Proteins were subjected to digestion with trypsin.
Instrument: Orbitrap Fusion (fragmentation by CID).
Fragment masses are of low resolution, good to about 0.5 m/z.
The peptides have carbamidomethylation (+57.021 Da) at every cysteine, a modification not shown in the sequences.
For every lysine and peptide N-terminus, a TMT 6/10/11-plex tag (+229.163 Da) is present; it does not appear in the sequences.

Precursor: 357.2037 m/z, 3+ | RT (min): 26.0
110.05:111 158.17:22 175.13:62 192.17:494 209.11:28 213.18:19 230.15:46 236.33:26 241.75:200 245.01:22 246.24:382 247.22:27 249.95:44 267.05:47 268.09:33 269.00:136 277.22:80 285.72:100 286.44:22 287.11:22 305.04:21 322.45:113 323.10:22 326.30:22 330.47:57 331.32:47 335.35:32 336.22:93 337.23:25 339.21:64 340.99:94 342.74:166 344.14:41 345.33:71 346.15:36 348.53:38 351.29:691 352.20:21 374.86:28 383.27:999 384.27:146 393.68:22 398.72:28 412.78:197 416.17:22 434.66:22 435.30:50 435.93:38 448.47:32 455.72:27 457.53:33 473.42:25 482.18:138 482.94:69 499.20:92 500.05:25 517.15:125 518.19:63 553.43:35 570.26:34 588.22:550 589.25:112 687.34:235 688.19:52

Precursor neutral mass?
The m/z less the proton mass (1.00728), all multiplied by 3, is 1068.589 Da.

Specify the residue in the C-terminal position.
Arginine, written R.

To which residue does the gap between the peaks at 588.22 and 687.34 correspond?
A difference of 99.12 is observed; it matches valine (V), residue mass 99.07.

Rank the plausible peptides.
EGTAVHAR 99%

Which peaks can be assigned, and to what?
110.05 Imm-H, 175.13 y1, 192.17 y3++, 241.75 y4++, 246.24 y2, 277.22 y5++, 285.72 b4-H2O++, 351.29 parent-H2O+++, 383.27 y3, 384.27 y3 13C, 412.78 b6++, 416.17 b2, 482.18 y4, 499.20 b3-H2O, 500.05 b3-H2O 13C, 517.15 b3, 588.22 b4, 589.25 b4 13C, 687.34 b5, 688.19 b5 13C

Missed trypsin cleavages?
None.

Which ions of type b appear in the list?
b2, b3, b4, b5 and b6.

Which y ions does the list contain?
y1, y2, y3, y4 and y5.

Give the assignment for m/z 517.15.
What appears at m/z 517.15 is b3, namely the first 3 residues (EGT), charge 1+.